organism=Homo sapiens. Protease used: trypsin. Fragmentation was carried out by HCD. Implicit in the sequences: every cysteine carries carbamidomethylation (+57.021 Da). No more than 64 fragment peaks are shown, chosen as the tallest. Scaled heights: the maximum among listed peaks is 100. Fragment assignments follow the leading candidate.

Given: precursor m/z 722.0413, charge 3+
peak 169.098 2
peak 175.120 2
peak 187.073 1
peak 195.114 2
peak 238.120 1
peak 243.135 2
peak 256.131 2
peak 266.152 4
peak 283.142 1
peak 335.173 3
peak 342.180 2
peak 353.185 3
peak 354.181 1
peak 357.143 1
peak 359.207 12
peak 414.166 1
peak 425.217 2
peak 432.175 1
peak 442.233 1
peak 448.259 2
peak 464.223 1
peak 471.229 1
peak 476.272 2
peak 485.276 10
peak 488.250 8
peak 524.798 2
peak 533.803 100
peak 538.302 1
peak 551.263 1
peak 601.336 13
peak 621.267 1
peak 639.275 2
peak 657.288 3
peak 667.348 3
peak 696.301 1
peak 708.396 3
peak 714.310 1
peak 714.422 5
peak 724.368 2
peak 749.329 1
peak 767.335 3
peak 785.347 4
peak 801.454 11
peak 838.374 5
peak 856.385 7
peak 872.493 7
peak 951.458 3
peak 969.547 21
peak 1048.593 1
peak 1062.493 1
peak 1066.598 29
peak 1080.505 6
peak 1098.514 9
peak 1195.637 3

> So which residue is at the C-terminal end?
Arginine, R.

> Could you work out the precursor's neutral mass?
2163.102 Da, where the mass equals 3 times (m/z − 1.00728).

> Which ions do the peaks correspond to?
  169.098 int PA
  175.120 y1
  187.073 b2
  195.114 int PP
  238.120 int PAS-H2O
  243.135 int LE
  256.131 int PAS
  266.152 int PPA
  283.142 int GPGA
  342.180 y3-NH3
  353.185 int PPAS
  354.181 int PGAGA
  357.143 b4-H2O
  359.207 y3
  414.166 b5-H2O
  425.217 int PGAGAA
  432.175 b5
  476.272 y9-H2O(2+)
  485.276 y9(2+)
  488.250 y4
  524.798 y10-H2O(2+)
  533.803 y10(2+)
  601.336 y5
  639.275 b8-H2O
  657.288 b8
  696.301 b9-H2O
  714.310 b9
  714.422 y6
  767.335 b10-H2O
  785.347 b10
  801.454 y7
  838.374 b11-H2O
  856.385 b11
  872.493 y8
  951.458 b12-H2O
  969.547 y9
  1048.593 y10-H2O
  1066.598 y10
  1080.505 b13-H2O
  1098.514 b13
  1195.637 y11

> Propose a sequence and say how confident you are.
ADTSGPGAGAALEPPASLLEPSR
Posterior probability: 99%

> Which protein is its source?
Protein phosphatase Slingshot homolog 1 (SSH1, Q8WYL5), residues 723 to 745.

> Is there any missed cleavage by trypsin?
No missed cleavages.

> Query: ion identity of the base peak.
The peak at m/z 533.803 is y10(2+): the last 10 residues (PPASLLEPSR), charge 2+.

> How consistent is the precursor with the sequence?
We calculate m/z 722.0342, so the error is +9.8 ppm.